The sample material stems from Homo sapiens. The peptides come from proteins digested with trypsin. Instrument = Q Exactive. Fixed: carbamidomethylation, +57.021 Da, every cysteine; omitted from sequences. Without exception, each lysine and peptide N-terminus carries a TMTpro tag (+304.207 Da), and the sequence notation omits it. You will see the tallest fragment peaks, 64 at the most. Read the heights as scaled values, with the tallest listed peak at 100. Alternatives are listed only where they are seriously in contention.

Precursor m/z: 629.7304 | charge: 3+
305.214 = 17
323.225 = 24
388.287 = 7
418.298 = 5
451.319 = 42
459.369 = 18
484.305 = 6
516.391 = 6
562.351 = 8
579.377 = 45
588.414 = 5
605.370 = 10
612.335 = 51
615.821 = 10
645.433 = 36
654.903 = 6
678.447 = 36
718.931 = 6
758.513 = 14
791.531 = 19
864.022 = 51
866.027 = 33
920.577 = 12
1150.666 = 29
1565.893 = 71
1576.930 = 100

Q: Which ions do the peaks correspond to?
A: 451.319 -> y1+ +K, 579.377 -> y2+ +Q, 678.447 -> y3+ +V, 791.531 -> y4+ +I, 920.577 -> y5+ +E, 1150.666 -> y7+ +TE, 484.305 -> b3++ +KTE, 605.370 -> b5++ +EI, 654.903 -> b6++ +V, 718.931 -> b7++ +Q, 562.351 -> y2-NH3+, 305.214 -> tag ion

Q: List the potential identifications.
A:
* KTEEIVQK (prob. 99%)

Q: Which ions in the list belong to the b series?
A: b3, b5, b6 and b7.

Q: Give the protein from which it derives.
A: Peroxisomal carnitine O-octanoyltransferase (CROT, Q9UKG9), residues 50 to 57.

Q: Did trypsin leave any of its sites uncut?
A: missed=1; after K1.

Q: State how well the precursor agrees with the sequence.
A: Theoretical m/z = 629.7292, thus error = +1.9 ppm.